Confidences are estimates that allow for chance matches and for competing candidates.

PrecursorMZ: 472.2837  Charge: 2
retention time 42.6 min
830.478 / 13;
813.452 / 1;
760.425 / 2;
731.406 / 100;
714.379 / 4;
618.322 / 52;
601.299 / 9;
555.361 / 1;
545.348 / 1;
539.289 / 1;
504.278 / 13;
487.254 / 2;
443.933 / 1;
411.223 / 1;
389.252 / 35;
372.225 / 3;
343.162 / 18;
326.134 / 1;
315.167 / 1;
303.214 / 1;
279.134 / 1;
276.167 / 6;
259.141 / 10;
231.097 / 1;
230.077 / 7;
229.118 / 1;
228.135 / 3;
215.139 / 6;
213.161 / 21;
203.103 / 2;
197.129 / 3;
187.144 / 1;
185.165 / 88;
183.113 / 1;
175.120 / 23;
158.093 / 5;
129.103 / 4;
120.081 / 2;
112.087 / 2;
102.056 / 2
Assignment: LVINDLTR
Reliability: almost certain
PTMs: none; Monoisotopic mass: 942.5498 Da; Precursor error: +3.2 ppm; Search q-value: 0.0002; Source protein: Transcription termination factor Rho (rho, A0AA87NL78); Position in protein: 125-132; Order not fixed by the main ion series: none
Peak identities: {"175.120": "y1", "276.167": "y2", "389.252": "y3", "504.278": "y4", "618.322": "y5", "731.406": "y6", "830.478": "y7", "213.161": "b2", "158.093": "y1-NH3", "259.141": "y2-NH3", "372.225": "y3-NH3", "487.254": "y4-NH3", "601.299": "y5-NH3", "714.379": "y6-NH3", "813.452": "y7-NH3", "185.165": "a2", "187.144": "LT-CO internal", "197.129": "LT-H2O internal", "215.139": "LT internal", "228.135": "IN internal", "229.118": "DL internal", "230.077": "ND internal", "343.162": "IND internal", "112.087": "immonium R-NH3"}

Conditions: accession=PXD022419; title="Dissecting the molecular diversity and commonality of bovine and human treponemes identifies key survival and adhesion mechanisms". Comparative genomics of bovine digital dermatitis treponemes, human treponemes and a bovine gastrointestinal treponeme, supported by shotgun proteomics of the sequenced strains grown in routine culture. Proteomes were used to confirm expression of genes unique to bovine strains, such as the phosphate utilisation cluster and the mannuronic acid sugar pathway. For digestion, trypsin was used. The data come from Q Exactive.